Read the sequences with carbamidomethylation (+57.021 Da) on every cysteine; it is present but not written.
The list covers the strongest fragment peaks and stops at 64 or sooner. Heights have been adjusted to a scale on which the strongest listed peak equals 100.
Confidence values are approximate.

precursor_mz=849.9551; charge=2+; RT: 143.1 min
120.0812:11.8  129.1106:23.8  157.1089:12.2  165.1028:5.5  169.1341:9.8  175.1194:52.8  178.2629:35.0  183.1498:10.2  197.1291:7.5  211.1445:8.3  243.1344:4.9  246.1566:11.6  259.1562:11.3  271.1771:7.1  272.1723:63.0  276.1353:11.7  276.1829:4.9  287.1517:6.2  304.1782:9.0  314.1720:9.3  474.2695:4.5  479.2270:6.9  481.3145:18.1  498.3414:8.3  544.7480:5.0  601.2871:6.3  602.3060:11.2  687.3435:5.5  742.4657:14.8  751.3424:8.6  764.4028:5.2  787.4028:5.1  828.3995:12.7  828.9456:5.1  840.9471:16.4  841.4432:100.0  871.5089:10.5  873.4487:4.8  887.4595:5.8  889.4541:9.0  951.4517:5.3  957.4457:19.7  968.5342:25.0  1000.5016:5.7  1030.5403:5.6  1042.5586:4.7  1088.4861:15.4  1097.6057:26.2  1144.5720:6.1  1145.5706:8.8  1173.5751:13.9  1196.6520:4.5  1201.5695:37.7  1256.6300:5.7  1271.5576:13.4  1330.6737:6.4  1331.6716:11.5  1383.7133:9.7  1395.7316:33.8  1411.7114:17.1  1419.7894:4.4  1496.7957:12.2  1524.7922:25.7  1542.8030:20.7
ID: RFPSNPEEMLPILR
Reliability: very strong
Mods: none; Molecular formula: C76H123N21O21S; Calculated mass: 1697.8923 Da; Precursor mass error: +2.0 ppm; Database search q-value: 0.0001; Source protein: Myo-inositol catabolism protein (iolE, Q2KAJ0); Location: 46-59; Taxon: Rhizobium etli; Observed mass: 1697.896 Da
Fragment assignments: 841.4432 -> precursor-NH3^2, 175.1194 -> y1, 1201.5695 -> b10, 1395.7316 -> y12, 1097.6057 -> y9, 1524.7922 -> b13, 1542.8030 -> y13, 957.4457 -> b8, 481.3145 -> y4-NH3, 1411.7114 -> b12, 840.9471 -> precursor-H2O^2, 1088.4861 -> b9, 742.4657 -> y6, 1173.5751 -> a10, 828.3995 -> b7, 157.1089 -> y1-H2O, 1496.7957 -> a13, 120.0812 -> imm(F), 602.3060 -> b5, 871.5089 -> y7, 183.1498 -> internal LP-CO, 1383.7133 -> a12, 304.1782 -> b2, 498.3414 -> y4, 211.1445 -> internal LP, 271.1771 -> y2-NH3, 479.2270 -> b8^2, 601.2871 -> b10^2, 287.1517 -> b2-NH3, 544.7480 -> b9^2, 276.1829 -> a2

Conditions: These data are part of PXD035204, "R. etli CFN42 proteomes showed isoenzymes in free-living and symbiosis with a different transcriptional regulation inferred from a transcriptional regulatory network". Organism: Rhizobium etli CFN 42. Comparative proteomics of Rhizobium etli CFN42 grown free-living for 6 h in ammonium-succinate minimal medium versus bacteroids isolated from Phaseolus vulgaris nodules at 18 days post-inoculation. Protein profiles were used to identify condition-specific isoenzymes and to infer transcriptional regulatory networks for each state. The proteins underwent trypsin digestion. Instrument: LTQ; fragmentation: HCD.